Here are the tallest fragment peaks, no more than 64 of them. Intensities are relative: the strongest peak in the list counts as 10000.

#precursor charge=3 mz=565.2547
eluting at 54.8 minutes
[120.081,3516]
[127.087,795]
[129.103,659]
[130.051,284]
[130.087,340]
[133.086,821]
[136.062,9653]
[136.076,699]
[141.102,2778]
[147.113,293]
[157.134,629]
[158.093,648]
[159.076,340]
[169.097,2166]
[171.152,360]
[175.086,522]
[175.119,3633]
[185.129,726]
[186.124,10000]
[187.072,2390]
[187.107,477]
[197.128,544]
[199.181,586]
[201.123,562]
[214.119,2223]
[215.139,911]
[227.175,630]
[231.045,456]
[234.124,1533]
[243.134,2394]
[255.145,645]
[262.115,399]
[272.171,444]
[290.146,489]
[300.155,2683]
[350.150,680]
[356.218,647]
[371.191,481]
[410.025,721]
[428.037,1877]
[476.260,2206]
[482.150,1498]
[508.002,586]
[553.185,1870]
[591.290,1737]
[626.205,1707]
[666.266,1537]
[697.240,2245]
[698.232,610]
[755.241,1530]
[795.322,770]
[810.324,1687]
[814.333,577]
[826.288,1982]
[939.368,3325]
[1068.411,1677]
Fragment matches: y1 at 175.119 | y2 at 290.146 | y4 at 755.241 | y5 at 826.288 | y6 at 939.368 | y7 at 1068.411 | b2 at 214.119 | y1-NH3 at 158.093 | a2 at 186.124 | int. GEI at 300.155 | int. EIL at 356.218 | int. ELAG at 371.191
Interpretation: NVGEILELAGC(gsh)DR
Assignment confidence: highly likely, 90%
Runners-up: none found
Formula: C67H112N20O27S2; Theoretical neutral mass: 1692.7447 Da; Intensity explained: 34%; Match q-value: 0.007

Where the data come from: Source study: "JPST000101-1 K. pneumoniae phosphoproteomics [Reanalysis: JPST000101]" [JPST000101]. Source species: Klebsiella pneumoniae. The sample: extract: phosphopeptide enrichment. The enzyme used for digestion was trypsin. MS instrument: TripleTOF 5600.